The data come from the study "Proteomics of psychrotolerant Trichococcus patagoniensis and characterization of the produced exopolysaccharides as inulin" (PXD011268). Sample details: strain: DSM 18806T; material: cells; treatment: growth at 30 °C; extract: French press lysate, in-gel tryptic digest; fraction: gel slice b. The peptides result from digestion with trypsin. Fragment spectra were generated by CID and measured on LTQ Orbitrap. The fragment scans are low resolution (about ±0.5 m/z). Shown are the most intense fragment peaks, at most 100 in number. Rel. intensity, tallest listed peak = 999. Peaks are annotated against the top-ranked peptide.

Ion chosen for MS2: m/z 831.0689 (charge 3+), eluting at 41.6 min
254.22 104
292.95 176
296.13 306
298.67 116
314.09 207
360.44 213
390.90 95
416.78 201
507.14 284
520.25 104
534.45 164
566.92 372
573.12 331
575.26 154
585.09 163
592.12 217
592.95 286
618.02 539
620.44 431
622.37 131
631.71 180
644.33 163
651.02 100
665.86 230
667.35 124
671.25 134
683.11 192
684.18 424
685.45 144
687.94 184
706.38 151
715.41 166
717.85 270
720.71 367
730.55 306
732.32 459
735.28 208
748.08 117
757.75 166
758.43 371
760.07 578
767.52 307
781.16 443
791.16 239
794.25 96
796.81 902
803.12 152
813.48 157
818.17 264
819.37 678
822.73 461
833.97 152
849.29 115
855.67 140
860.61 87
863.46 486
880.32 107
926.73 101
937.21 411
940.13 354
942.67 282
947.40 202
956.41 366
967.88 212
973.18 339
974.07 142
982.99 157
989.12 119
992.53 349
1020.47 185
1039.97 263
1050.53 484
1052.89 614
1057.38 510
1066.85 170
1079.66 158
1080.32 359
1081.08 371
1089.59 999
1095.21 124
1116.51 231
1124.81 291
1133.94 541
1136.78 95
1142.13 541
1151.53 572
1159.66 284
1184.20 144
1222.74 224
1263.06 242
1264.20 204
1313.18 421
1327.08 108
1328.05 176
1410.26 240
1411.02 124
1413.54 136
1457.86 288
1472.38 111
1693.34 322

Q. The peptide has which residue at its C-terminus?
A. That is arginine (R).

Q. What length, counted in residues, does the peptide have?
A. Residues: 21.

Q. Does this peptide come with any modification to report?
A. Modifications to report: none.

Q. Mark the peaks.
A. 254.22 = y4++; 296.13 = b3-H2O+; 314.09 = b3+; 360.44 = y3+; 507.14 = y4+; 620.44 = y5+; 717.85 = y12++; 863.46 = y14++; 937.21 = y15++; 992.53 = y8+; 1066.85 = b18++; 1089.59 = y18++; 1095.21 = b19++; 1222.74 = y10+

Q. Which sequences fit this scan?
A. ELATGFFYKDPTEDEQLFGQR
Certainty: 0.99

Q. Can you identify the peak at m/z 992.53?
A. At m/z 992.53: y8+, corresponding to the last 8 residues (DEQLFGQR), charge 1+.

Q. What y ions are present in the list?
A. y3, y4, y5, y8, y10, y12, y14, y15 and y18.

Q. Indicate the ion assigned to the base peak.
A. For m/z 1089.59, the assignment is y18++: the last 18 residues (TGFFYKDPTEDEQLFGQR), charge 2+.